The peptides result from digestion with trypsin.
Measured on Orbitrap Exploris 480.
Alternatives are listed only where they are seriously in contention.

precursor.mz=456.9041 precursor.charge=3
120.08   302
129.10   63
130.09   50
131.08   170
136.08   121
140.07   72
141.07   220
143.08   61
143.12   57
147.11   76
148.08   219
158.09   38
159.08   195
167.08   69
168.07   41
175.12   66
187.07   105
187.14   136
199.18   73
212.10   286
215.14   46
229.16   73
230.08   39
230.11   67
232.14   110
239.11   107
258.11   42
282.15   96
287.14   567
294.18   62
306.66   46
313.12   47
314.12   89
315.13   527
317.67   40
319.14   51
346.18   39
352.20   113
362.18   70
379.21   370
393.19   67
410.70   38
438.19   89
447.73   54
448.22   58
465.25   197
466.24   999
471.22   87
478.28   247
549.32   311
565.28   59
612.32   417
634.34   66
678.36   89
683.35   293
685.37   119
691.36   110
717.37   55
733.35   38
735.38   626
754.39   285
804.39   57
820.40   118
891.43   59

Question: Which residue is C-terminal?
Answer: Arginine, symbol R.

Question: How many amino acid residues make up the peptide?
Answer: A total of 13 residues.

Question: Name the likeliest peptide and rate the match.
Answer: THLNPAGEAVFGR
Certainty: very high

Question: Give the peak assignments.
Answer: 466.24 b4 | 735.38 y7 | 379.21 y3 | 549.32 y5 | 120.08 imm(F) | 212.10 internal-NP | 478.28 y4 | 159.08 internal-GE-CO | 820.40 b8 | 352.20 b3 | 232.14 y2 | 691.36 b7 | 239.11 b2 | 187.07 internal-GE | 282.15 b5(2+) | 678.36 y6 | 362.18 y3-NH3 | 175.12 y1 | 634.34 b6 | 891.43 b9 | 717.37 y7-H2O | 258.11 internal-AGE | 317.67 b6(2+) | 346.18 b7(2+) | 158.09 y1-NH3 | 410.70 b8(2+)

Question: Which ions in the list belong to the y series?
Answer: y1, y2, y3, y4, y5, y6 and y7.

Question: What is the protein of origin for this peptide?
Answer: DNA, SC113 (AO090113000155, Q2U5G2, Aspergillus oryzae), residues 198 to 210.